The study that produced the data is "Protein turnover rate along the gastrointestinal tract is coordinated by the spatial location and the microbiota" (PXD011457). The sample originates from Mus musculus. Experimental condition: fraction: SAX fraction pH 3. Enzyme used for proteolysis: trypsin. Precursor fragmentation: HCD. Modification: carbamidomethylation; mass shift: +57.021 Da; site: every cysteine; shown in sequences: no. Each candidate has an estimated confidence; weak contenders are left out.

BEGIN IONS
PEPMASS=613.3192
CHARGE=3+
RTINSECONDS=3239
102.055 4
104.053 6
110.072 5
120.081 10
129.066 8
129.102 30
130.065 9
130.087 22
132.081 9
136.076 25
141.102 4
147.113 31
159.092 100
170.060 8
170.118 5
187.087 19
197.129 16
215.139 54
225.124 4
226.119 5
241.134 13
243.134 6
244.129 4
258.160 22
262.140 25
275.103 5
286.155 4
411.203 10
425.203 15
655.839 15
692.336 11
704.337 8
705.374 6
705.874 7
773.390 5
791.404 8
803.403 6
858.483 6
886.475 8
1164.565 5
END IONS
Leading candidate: EIWVSTAARNATIYDK (0.90)
Mods: none
Molecular formula: C82H128N22O26
Matched intensity: 68%
Backbone bonds with an ion: 6 of 15
Protein match: Phospholipase D1 (Pld1, Q9Z280)
Position in protein: 985-1000
Taxon: Mus musculus
Measured neutral mass: 1836.936 Da
Peak assignments: y1 (147.11) | y2 (262.14) | y3 (425.20) | y12++ (655.84) | y13++ (705.37) | b2 (243.13) | y1-H2O (129.10) | y1-NH3 (130.09) | y2-H2O (244.13) | b2-H2O (225.12) | b3-H2O (411.20) | a1 (102.06) | a2 (215.14) | int WV-CO (258.16) | int WV (286.16) | imm(Y) (136.08) | imm(W) (159.09) | y13++ isotope (705.87)